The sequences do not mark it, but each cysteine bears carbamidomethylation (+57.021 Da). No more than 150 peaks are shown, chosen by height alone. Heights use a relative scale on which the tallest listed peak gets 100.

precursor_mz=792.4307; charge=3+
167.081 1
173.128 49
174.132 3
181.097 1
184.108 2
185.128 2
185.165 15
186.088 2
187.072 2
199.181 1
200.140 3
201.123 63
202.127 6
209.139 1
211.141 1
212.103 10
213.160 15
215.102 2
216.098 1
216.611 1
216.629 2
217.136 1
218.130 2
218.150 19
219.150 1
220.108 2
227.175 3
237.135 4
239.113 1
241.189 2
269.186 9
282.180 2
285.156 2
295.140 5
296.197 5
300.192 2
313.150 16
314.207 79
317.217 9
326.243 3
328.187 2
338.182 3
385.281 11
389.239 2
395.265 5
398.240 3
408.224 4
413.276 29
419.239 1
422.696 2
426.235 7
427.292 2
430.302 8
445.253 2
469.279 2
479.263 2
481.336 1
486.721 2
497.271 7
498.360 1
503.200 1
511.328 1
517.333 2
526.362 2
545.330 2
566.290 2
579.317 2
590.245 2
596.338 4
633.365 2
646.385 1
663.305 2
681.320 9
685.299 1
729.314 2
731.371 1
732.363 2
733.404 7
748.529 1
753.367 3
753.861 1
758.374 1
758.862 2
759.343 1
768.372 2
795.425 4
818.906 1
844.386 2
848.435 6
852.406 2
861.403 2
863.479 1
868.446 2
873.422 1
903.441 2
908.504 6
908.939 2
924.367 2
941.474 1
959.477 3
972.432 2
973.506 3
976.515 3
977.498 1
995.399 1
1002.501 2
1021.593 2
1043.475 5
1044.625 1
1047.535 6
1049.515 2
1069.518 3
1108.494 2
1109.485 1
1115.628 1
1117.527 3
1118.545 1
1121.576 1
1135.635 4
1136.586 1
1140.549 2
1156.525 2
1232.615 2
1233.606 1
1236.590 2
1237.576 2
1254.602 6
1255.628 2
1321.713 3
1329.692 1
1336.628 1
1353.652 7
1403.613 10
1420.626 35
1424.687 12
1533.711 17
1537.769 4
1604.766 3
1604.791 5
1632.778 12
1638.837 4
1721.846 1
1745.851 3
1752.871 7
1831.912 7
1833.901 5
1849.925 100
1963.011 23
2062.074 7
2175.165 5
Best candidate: SLLVIPNTLAVNAAQDSTDLVAK plus a sodium ion in place of a proton (+21.982 Da), site not determined - 90%
Protein: T-complex protein 1 subunit alpha (Tcp1, P11983); Location: 444-466; Protein's organism: Mus musculus; Precursor neutral mass: 2374.270 Da
Peaks accounted for: 1849.925 y(18) | 314.207 b(3) | 201.123 b(2) | 173.128 a(2) | 413.276 b(4) | 1963.011 y(19) | 218.150 y(2) | 313.150 internal PNT | 185.165 internal LV-CO | 213.160 internal LV | 1424.687 y(14) | 385.281 a(4) | 212.103 internal PN | 317.217 y(3) | 430.302 y(4) | 1831.912 y(18)-H2O | 497.271 internal PNTLA | 1353.652 y(13) | 426.235 internal IPNT | 2062.074 y(20) | 1752.871 y(17) | 733.404 y(7) | 1254.602 y(12) | 202.127 b(2) 13C | 2175.165 y(21) | 296.197 b(3)-H2O | 395.265 b(4)-H2O | 295.140 internal PNT-H2O | 1638.837 y(16) | 596.338 internal PNTLAV | 1537.769 y(15) | 973.506 y(19)-NH3 2+ | 200.140 y(2)-H2O | 174.132 a(2) 13C | 398.240 internal LAVN | 326.243 internal LLV | 227.175 internal LL | 1069.518 y(10) | 852.406 y(8)-H2O | 1140.549 y(11) | 185.128 internal LA | 186.088 internal NA | 184.108 internal PN-CO | 285.156 internal AVN | 526.362 b(5) | 300.192 y(3)-NH3 | 328.187 internal DLV | 1237.576 y(12)-NH3 | 545.330 y(5) | 1236.590 y(12)-H2O | 199.181 internal LL-CO | 1336.628 y(13)-NH3 | 216.098 internal NT | 219.150 y(2) 13C

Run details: The sample originates from Mus musculus. Recorded for this sample: material: testis; genotype: wild type; extract: PDCD5 immunoprecipitate. The protein sample was treated with trypsin for digestion. Source instrument: Q Exactive Plus. Processing: isotope clusters collapsed and converted to charge 1; other peaks left as measured.